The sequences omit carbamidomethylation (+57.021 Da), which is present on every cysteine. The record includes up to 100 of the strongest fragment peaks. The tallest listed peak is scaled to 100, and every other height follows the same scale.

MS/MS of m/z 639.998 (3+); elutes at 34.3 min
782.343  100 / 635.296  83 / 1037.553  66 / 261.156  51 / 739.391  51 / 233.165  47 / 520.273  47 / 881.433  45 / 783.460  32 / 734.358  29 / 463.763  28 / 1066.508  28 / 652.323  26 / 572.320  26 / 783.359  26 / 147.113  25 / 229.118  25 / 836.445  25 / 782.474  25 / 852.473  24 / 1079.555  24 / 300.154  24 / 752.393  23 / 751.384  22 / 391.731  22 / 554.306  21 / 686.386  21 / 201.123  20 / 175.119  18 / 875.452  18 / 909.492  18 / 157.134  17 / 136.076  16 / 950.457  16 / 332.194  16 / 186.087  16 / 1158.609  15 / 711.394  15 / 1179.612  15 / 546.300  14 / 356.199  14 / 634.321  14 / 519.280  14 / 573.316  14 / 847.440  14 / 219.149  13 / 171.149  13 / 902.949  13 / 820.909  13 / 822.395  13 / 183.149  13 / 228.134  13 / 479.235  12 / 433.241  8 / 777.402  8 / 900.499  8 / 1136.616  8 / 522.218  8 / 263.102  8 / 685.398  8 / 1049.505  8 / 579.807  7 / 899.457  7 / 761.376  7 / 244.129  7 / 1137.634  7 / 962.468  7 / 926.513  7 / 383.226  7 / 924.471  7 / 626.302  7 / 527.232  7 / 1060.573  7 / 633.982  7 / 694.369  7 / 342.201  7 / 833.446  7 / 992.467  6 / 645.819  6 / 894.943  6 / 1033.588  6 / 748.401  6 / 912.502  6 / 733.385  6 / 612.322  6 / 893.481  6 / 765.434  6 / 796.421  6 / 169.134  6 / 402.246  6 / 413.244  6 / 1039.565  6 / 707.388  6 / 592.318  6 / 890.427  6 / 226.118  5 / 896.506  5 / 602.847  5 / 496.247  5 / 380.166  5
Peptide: LFQNHVLGQVFDSTANK (confidence 99%)
Modified residues: none | Monoisotopic mass: 1916.9745 Da | Share of listed intensity explained: 39% | Neutral mass: 1916.972 Da | Residues the ladder does not order: Q3-V6, A15-N16
Ions assigned:
mz,ion
635.296,y6
1037.553,b9
261.156,b2
739.391,b6
233.165,a2
520.273,y5
881.433,y8
1066.508,y10
147.113,y1
852.473,b7
909.492,b8
332.194,y3
711.394,a6
1179.612,y11
634.321,p-NH3³⁺
519.280,b9²⁺
902.949,y16²⁺
820.909,b15-NH3²⁺
479.235,internal-QNHV
433.241,y4
1136.616,b10
1049.505,y10-NH3
244.129,y2-NH3
527.232,internal-FQNH
992.467,y9-NH3
496.247,y9-H2O²⁺
380.166,internal-QNH

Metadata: The sample was sourced from Homo sapiens. Recorded for this sample: run type: fraction series; strain: Hep3B; material: cells; health: hepatocellular carcinoma; method: Q Exactive, data-dependent LC-MS/MS; fraction: fraction 18. Acquired with HCD fragmentation.